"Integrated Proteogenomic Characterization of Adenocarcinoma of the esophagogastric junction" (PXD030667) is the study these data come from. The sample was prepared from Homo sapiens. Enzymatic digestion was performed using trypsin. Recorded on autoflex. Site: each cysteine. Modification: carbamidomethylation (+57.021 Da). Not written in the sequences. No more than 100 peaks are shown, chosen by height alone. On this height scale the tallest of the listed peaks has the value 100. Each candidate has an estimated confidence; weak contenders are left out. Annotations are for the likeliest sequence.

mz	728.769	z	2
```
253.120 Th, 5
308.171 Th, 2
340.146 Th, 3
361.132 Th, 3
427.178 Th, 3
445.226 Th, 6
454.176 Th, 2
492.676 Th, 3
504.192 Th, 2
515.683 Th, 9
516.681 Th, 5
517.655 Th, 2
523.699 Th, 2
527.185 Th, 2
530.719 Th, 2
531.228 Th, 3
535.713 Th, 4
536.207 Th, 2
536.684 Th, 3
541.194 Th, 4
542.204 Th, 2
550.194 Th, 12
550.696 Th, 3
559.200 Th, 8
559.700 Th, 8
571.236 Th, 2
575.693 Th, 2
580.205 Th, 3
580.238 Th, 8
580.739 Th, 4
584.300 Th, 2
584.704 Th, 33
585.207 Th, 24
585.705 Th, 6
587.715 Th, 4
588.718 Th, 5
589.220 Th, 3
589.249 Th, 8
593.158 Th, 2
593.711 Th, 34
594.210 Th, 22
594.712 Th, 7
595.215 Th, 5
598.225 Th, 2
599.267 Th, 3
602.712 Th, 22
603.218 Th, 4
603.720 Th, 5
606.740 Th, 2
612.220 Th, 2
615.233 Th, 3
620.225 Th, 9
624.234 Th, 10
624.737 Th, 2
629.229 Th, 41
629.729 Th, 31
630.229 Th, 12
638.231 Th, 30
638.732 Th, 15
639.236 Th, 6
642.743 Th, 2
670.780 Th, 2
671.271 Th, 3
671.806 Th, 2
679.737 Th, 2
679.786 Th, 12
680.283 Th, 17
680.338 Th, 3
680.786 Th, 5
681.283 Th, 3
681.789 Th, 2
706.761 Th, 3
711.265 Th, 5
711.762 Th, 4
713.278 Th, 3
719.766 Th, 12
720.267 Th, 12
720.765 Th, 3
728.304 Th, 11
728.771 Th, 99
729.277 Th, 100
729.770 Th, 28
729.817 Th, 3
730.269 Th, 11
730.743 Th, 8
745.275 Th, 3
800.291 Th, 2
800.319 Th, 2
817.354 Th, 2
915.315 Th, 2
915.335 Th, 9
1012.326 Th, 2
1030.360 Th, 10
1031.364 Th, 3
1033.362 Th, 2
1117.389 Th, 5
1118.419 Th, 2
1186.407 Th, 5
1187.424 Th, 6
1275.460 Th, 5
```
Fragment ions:
253.120	y2 +AY
340.146	y3 +S
427.178	y4 +S
1012.326	y9
308.171	b3 +IGH
445.226	b4 +H
612.220	b5 +S[Phospho]
713.278	b6 +T
800.319	b7 +S
915.335	b8 +D
1030.360	b9 +D
515.683	b9(2+)
1117.389	b10 +S
559.200	b10(2+)
602.712	b11(2+) +S
1275.460	b12 +A
638.231	b12(2+)
817.354	b8-H3PO4
550.194	b10-H2O(2+)
1186.407	b11-H2O
593.711	b11-H2O(2+)
589.249	b12-H3PO4(2+)
629.229	b12-H2O(2+)
679.786	precursor-H3PO4(2+)
719.766	precursor-H2O(2+)
728.771	precursor(2+)
361.132	int(DSSA)
550.696	b10-H2O(2+) isotope
559.700	b10(2+) isotope
594.210	b11-H2O(2+) isotope
594.712	b11-H2O(2+) 2nd isotope
595.215	b11-H2O(2+) 3rd isotope
603.218	b11(2+) isotope
603.720	b11(2+) 2nd isotope
629.729	b12-H2O(2+) isotope
630.229	b12-H2O(2+) 2nd isotope
638.732	b12(2+) isotope
639.236	b12(2+) 2nd isotope
680.283	precursor-H3PO4(2+) isotope
680.786	precursor-H3PO4(2+) 2nd isotope
681.283	precursor-H3PO4(2+) 3rd isotope
720.267	precursor-H2O(2+) isotope
720.765	precursor-H2O(2+) 2nd isotope
729.277	precursor(2+) isotope
1031.364	b9 isotope
Top candidate: IGHHS[Phospho]TSDDSSAY (favoured) / IGHHST[Phospho]SDDSSAY (outside chance)
Protein: 2-oxoisovalerate dehydrogenase subunit alpha, mitochondrial (BCKDHA, P12694)
Residues: 333-345